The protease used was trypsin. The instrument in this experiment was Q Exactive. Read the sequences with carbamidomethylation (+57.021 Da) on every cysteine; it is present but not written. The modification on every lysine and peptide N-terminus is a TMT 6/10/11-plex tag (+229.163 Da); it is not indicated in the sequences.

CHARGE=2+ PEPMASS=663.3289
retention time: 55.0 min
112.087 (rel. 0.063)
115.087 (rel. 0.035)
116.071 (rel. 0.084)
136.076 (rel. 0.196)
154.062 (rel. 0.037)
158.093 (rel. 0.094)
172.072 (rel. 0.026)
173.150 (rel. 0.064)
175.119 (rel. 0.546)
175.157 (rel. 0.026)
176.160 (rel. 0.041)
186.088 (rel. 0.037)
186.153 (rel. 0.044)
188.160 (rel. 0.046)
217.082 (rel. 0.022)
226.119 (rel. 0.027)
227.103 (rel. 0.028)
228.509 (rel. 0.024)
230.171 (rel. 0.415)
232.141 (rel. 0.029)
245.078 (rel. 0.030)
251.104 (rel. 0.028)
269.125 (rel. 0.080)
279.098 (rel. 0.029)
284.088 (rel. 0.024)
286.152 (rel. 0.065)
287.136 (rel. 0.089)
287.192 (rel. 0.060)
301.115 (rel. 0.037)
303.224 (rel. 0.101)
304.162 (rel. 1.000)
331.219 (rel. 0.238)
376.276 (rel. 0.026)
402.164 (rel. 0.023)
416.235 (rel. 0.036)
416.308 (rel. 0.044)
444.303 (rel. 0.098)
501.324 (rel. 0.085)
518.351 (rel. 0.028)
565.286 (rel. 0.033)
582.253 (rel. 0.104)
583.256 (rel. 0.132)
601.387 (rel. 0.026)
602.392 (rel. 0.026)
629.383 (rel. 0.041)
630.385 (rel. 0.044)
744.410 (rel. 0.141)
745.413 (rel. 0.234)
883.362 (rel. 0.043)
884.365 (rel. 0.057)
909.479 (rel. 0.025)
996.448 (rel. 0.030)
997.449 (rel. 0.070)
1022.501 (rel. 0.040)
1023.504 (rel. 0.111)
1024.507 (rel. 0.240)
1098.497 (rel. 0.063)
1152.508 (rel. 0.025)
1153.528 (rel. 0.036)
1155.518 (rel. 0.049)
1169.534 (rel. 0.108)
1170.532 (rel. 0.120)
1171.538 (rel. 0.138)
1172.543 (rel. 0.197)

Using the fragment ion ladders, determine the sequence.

The precursor has m/z 663.3289 and charge 2+, which gives a neutral mass of 1324.643 Da.

y ladder as read from the C-terminus, with water plus a proton (19.018) as the base:
y1 175.119: +156.101 = R
y2 304.162: +129.043 = E
y4 582.253: +278.091 = possibly D + Y, or F + M, or M + M(+15.99) (order not shown)
The last y ion falls 743.40 short of MH+, which corresponds to a stretch that the mass alone does not identify

Reading from the N-terminal end, the b series starts at a proton (1.007):
b1 331.219: +330.212 = T with the terminal +229.16
b2 444.303: +113.084 = L/I
b3 501.324: +57.021 = G
b4 629.383: +128.059 = Q
b5 744.410: +115.027 = D
b7 1022.501: +278.091 = possibly D + Y, or F + M, or M + M(+15.99) (order not shown)
Interval from the last b ion to the full peptide (MH+ less H2O): 285.14 = possibly E + R, or V + W (order not shown)

That gives TLGQD[278.091]ER; these steps do not settle the rest. Mass does not tell L from I, so L stands for either.

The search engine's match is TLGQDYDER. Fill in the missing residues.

YD accounts for the 278.091 gap (calc. 278.090).
Calculated mass 1324.646 Da; observed 1324.643 Da.

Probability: 0.99
Peak annotations:
112.087  imm(R-NH3)
136.076  imm(Y)
158.093  y1-NH3
175.119  y1
186.088  internal GQ
217.082  internal DE-CO
230.171  cleaved tag
245.078  internal DE
251.104  internal DY-CO
279.098  internal DY
286.152  y2-H2O
287.136  y2-NH3
301.115  internal GQD
303.224  a1
304.162  y2
331.219  b1
402.164  y3-NH3
416.308  a2
444.303  b2
501.324  b3
582.253  y4
601.387  a4
629.383  b4
744.410  b5
1022.501  b7